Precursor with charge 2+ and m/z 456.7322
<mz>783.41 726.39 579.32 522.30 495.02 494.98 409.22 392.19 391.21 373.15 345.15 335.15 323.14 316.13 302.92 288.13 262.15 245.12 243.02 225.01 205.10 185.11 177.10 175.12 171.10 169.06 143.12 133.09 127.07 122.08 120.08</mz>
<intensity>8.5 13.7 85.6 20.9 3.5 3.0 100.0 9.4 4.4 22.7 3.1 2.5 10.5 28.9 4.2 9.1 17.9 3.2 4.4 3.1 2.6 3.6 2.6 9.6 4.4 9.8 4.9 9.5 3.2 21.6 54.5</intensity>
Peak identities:
- y1, 175.12
- y2, 262.15
- y3, 409.22
- y4, 522.30
- y5, 579.32
- y6, 726.39
- y7, 783.41
- y2-NH3, 245.12
- y3-H2O, 391.21
- y3-NH3, 392.19
- b2-H2O, 169.06
- b3-H2O, 316.13
- b4-H2O, 373.15
- GF-CO internal, 177.10
- GF internal, 205.10
- imm. F, 120.08
Call: EGFGIFSR
P(correct): 0.99
Other contenders: nothing close
Mods: none | Calculated mass: 911.4501 Da | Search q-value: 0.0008 | Protein's organism: Spironucleus salmonicida | Precursor neutral mass: 911.450 Da

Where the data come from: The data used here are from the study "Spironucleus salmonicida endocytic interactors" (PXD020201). The sample analysed here came from Spironucleus salmonicida. Conditions of this sample: extract: native anti-HA co-immunoprecipitation eluate. Proteolysis was carried out with trypsin. Run on Orbitrap Fusion Lumos.